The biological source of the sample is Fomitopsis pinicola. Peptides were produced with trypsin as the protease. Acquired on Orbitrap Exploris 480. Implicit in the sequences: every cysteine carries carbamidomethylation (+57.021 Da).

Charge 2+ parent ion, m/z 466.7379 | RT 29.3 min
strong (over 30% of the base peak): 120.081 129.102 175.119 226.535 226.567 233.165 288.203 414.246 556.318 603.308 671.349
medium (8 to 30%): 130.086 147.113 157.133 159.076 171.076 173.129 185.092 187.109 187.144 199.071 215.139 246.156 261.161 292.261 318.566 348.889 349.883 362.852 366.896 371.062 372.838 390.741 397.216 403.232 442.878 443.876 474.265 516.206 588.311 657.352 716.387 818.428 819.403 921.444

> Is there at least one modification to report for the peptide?
No modifications to list.

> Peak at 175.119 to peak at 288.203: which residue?
Gap 113.084: leucine or isoleucine (L/I), residue mass 113.084.

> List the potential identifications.
ESIEADIR
Estimated confidence: 0.99

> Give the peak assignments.
  288.203 y2
  175.119 y1
  603.308 y5
  716.387 y6
  403.232 y3
  474.265 y4
  199.071 b2-H2O